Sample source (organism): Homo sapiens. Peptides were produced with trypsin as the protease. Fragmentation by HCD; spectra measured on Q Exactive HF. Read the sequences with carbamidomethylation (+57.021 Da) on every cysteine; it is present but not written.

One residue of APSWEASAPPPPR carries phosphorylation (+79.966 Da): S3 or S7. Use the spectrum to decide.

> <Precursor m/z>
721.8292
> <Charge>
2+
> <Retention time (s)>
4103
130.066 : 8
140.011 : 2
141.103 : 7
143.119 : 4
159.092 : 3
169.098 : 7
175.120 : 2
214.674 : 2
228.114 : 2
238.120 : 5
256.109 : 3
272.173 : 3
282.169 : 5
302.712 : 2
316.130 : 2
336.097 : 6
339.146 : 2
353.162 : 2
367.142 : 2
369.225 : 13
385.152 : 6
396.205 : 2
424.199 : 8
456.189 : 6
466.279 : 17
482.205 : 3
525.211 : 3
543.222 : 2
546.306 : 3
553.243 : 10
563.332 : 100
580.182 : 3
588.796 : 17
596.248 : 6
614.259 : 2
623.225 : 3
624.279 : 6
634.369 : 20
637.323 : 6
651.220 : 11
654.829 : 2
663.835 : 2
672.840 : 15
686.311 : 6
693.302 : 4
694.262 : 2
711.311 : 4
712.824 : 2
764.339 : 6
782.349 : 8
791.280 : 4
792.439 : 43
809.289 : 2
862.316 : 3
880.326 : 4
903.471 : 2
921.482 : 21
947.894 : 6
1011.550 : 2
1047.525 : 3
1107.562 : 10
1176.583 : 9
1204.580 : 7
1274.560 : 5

The answer is S3, corresponding to APS[Phospho]WEASAPPPPR. Looking at b5 at 651.220, y8 at 792.439 and y9 at 921.482, the match is with S3, not with S7.

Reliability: 0.99
Ions assigned: 175.12 is y1; 272.17 is y2; 369.23 is y3; 466.28 is y4; 563.33 is y5; 634.37 is y6; 792.44 is y8; 921.48 is y9; 1107.56 is y10; 1274.56 is y11; 686.31 is y12 2+; 169.10 is b2; 336.10 is b3; 651.22 is b5; 809.29 is b7; 880.33 is b8; 546.31 is y5-NH3; 903.47 is y9-H2O; 1176.58 is y11-H3PO4; 588.80 is y11-H3PO4 2+; 637.32 is y12-H3PO4 2+; 238.12 is b3-H3PO4; 424.20 is b4-H3PO4; 553.24 is b5-H3PO4; 624.28 is b6-H3PO4; 711.31 is b7-H3PO4; 791.28 is b7-H2O; 782.35 is b8-H3PO4; 862.32 is b8-H2O; 141.10 is a2; 623.23 is a5; 672.84 is prec-H3PO4 2+; 712.82 is prec-H2O 2+; 316.13 is WE internal; 580.18 is PS[Phospho]WE internal; 159.09 is W immonium